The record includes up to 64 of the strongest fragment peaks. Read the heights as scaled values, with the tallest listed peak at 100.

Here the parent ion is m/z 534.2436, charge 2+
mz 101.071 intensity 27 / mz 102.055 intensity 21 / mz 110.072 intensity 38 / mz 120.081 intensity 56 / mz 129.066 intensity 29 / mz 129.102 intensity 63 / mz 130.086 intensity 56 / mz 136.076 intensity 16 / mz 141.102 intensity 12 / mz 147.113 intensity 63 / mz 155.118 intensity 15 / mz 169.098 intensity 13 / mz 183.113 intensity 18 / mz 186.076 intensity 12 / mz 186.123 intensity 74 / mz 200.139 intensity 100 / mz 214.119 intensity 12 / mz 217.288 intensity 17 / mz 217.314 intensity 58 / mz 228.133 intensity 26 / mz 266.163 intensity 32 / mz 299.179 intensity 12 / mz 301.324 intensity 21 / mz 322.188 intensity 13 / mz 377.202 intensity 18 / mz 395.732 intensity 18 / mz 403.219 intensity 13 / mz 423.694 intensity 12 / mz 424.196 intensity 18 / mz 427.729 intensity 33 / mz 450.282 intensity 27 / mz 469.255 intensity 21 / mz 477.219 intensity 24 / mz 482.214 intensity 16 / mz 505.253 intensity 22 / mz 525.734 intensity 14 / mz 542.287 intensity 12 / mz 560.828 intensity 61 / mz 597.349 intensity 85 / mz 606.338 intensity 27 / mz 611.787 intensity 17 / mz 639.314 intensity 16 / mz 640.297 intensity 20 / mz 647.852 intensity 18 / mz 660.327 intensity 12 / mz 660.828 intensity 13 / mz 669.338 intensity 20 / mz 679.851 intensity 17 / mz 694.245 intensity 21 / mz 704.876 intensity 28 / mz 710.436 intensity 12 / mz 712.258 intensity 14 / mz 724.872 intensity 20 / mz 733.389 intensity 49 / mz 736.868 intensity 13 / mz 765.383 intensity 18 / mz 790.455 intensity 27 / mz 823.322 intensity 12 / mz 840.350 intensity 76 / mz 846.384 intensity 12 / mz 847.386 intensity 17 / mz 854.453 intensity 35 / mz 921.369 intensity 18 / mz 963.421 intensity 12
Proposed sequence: NLGMRMCDK
Est. probability: 0.90
Monoisotopic mass: 1066.4722 Da
Bonds covered: 3 of 8
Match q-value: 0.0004
Protein match: Excitatory amino acid transporter 2 (Slc1a2, P43006)
Location: 32-40
Observed mass: 1066.473 Da
Fragment annotation:
200.139 a2
840.350 y7
129.102 y1-H2O
147.113 y1
130.086 y1-NH3
228.133 b2
477.219 y8²⁺
921.369 b8
525.734 parent-NH3²⁺
823.322 y7-NH3

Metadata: The sample comes from Mus musculus. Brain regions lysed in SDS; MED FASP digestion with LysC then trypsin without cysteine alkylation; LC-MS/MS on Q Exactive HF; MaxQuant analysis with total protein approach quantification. Recorded for this sample: strain: C57BL/10J; extract: SDS lysate, MED FASP LysC and trypsin digest. The peptides result from digestion with trypsin. Spectra from Q Exactive HF, fragmentation method HCD.